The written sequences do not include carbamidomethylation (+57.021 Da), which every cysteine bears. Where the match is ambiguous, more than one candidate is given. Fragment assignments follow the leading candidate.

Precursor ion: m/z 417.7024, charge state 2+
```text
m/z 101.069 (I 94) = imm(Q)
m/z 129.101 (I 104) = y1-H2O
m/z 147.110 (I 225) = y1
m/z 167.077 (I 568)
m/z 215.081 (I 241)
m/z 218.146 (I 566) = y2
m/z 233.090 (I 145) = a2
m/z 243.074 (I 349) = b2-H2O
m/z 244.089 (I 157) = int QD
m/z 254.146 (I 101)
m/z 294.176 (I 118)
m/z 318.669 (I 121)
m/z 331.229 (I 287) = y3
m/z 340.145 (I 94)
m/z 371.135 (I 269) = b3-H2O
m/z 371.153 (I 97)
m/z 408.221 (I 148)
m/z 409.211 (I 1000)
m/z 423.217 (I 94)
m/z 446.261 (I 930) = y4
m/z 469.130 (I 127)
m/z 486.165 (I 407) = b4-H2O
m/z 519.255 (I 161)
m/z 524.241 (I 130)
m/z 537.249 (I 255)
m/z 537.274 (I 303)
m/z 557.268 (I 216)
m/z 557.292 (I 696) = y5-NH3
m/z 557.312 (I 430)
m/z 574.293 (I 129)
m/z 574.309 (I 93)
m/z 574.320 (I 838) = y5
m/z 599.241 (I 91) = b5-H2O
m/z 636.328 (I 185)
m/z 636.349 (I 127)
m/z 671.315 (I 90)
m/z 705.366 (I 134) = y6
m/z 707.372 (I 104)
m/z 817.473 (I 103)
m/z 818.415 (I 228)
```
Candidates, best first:
1) EMQDLAK (99%)
PTMs: none; Precursor mass error: -6.1 ppm; Share of listed intensity explained: 50%; Source protein: Flavin-dependent thymidylate synthase (thyX, O26061); Protein positions: 182-188; Protein's organism: Helicobacter pylori; Residues the ladder does not order: none

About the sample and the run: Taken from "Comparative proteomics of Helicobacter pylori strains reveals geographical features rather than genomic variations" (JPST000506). Sample conditions: organism: Helicobacter pylori. The digest was prepared with trypsin.